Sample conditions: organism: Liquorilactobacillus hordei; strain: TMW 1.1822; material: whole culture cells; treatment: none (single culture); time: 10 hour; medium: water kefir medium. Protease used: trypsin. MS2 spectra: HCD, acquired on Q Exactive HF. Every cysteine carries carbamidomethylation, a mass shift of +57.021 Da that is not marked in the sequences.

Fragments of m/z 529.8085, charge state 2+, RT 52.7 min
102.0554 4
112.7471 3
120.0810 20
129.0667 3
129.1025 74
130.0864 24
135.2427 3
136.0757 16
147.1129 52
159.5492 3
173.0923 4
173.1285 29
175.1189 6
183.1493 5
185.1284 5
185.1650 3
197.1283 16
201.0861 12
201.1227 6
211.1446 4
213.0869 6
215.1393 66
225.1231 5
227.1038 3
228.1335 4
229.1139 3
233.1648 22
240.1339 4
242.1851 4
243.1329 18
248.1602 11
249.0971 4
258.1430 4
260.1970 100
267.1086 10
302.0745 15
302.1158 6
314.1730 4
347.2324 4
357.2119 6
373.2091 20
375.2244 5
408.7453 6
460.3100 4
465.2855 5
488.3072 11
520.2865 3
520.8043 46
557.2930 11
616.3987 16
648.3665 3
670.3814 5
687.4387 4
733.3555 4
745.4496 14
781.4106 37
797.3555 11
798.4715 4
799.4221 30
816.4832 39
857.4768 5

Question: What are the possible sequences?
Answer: ELAEKLDLK
Reliability: confident

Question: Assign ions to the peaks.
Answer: 147.11: y(1), 260.20: y(2), 375.22: y(3), 488.31: y(4), 616.40: y(5), 745.45: y(6), 816.48: y(7), 408.75: y(7) 2+, 465.29: y(8) 2+, 243.13: b(2), 314.17: b(3), 799.42: b(7), 129.10: y(1)-H2O, 130.09: y(1)-NH3, 242.19: y(2)-H2O, 357.21: y(3)-H2O, 798.47: y(7)-H2O, 225.12: b(2)-H2O, 781.41: b(7)-H2O, 102.06: a(1), 215.14: a(2), 520.80: precursor-H2O 2+, 173.09: internal AE-CO, 185.13: internal LA, 201.09: internal AE, 240.13: internal EK-H2O, 258.14: internal EK

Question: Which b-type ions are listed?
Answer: b2, b3 and b7.

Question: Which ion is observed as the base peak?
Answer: The ion observed at m/z 260.1970 is y(2). It represents the last 2 residues (LK), charge 1+.